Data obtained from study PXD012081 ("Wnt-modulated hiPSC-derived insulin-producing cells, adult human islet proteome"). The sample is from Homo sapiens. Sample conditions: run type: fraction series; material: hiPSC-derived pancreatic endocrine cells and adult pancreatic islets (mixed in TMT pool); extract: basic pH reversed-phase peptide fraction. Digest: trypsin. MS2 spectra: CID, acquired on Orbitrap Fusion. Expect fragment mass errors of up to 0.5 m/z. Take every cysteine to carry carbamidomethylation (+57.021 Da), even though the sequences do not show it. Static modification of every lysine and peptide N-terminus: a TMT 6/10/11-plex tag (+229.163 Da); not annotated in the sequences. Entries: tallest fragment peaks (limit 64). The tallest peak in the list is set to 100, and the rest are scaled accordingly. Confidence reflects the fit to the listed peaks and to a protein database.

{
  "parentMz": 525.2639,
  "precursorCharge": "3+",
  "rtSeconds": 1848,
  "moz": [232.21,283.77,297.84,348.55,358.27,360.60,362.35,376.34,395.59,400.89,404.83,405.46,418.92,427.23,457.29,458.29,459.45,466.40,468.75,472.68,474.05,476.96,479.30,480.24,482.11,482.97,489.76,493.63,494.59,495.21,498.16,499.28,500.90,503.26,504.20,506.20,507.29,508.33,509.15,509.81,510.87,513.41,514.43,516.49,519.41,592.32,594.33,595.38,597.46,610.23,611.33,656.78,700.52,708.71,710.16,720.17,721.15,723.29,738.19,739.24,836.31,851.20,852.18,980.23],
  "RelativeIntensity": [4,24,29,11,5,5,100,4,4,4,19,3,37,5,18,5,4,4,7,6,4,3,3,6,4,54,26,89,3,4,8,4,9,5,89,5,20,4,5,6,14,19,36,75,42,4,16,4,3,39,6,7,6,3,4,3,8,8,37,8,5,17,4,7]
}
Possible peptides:
#1 QVHEIQSCMGR	99%
Modifications: only the fixed ones
Molecular formula: C61[13C]4H109N20[15N]O20S2
Calculated mass: 1572.7704 Da
Error: -0.3 ppm
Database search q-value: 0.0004
Protein: Golgi SNAP receptor complex member 2 (GOSR2, O14653)
Position in protein: 11-21
Residues the ladder does not order: S7-M9
Labelled peaks: 362.35 b4²⁺ | 482.97 b6²⁺ | 519.41 precursor-H2O³⁺ | 610.23 y5 | 418.92 b5²⁺ | 738.19 y6 | 297.84 b3²⁺ | 457.29 b2 | 851.20 y7 | 594.33 b3 | 723.29 b4 | 739.24 y6 M+1 | 980.23 y8 | 700.52 b10²⁺ | 611.33 y5 M+1 | 458.29 b2 M+1 | 358.27 b1 | 836.31 b5 | 852.18 y7 M+1 | 232.21 y2 | 595.38 b3 M+1